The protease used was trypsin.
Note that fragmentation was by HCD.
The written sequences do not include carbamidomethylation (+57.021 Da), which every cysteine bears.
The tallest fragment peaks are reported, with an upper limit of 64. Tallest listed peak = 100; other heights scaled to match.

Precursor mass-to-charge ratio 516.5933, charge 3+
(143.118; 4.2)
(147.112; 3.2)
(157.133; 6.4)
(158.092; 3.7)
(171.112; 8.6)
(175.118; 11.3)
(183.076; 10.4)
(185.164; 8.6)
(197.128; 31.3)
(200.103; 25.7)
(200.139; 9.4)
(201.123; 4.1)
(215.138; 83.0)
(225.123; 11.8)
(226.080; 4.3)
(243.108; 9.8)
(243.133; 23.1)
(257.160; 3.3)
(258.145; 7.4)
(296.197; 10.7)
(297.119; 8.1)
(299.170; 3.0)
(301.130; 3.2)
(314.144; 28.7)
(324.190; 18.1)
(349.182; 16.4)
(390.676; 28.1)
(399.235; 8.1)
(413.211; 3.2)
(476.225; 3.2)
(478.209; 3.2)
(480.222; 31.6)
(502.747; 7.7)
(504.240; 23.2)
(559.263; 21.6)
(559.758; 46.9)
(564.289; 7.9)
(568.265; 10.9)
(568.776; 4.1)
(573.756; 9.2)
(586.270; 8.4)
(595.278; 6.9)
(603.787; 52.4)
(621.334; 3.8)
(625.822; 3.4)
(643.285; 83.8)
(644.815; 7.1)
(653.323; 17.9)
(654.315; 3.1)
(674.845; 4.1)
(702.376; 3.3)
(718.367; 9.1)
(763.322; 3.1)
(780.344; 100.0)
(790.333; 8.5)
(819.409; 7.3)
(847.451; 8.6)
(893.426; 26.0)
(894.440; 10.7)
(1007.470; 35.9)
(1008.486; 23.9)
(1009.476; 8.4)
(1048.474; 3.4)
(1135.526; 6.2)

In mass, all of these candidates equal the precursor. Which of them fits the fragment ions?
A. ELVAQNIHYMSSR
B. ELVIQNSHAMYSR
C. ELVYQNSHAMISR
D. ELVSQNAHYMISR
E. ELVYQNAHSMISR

A; ELVAQNIHYMSSR.

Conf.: very high
Peak identities: y6 (780.344), y5 (643.285), a2 (215.138), y10++ (603.787), y9-NH3++ (559.758), y8 (1007.470), y4 (480.222), internal AQN (314.144), y6++ (390.676), y7 (893.426), internal AQ (200.103), y8++ (504.240), b2 (243.133), y9-H2O++ (559.263), b3-H2O (324.190), y11++ (653.323), y3 (349.182), b2-H2O (225.123), y1 (175.118), y9++ (568.265), internal QN (243.108), internal VA (171.112), y10-NH3++ (595.278), y9 (1135.526), internal VA-CO (143.118), y1-NH3 (158.092), internal VAQN (413.211), internal HY (301.130), y6-NH3 (763.322), internal VAQ (299.170)